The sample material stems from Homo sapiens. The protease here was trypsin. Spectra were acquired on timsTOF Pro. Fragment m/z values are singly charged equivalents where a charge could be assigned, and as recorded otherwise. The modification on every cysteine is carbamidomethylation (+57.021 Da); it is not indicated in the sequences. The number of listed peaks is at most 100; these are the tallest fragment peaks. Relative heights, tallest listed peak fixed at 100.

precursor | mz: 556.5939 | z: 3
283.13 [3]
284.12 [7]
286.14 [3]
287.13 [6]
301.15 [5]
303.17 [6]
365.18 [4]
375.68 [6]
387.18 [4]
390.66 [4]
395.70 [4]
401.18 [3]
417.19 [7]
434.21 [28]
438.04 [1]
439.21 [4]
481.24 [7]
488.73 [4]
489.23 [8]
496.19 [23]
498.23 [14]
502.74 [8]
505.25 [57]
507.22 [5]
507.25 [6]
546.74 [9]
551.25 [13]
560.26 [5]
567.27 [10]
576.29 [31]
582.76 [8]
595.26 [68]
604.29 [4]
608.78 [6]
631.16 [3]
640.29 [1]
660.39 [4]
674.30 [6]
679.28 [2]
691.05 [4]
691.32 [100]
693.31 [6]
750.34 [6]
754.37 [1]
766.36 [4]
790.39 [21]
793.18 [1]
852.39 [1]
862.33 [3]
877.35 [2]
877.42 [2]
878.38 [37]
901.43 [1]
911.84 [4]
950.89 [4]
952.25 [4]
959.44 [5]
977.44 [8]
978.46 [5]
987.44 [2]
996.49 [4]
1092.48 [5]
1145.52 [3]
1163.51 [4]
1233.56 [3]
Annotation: 284.12 is internal-PGQ[Deamidated]; 286.14 is internal-GQ[Deamidated]V; 303.17 is y3; 387.18 is y8-NH3(2+); 395.70 is y8(2+); 417.19 is y4-NH3; 434.21 is y4; 488.73 is y10(2+); 489.23 is b9(2+); 496.19 is b4; 505.25 is y5; 546.74 is b10(2+); 576.29 is y6; 595.26 is b5; 608.78 is b12-H2O(2+); 674.30 is b6-H2O; 691.32 is y7; 790.39 is y8; 878.38 is b8; 901.43 is y9-H2O; 959.44 is b9-H2O; 977.44 is b9; 1092.48 is b10; 1145.52 is b11-H2O; 1163.51 is b11
Interpretation: DWHGVPGQ[Deamidated]VDAAMAGR
Assignment confidence: 95%
Mods: deamidation on Q8; Molecular formula: C71H106N22O23S; Calculated mass: 1666.7522 Da; Error: +4.6 ppm; Cleavages seen: 9 of 15; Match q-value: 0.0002; Protein: Vitronectin (VTN, P04004); Protein positions: 338-353; Order not shown by the fragments: D1-G4, G7-Q8, A14-R16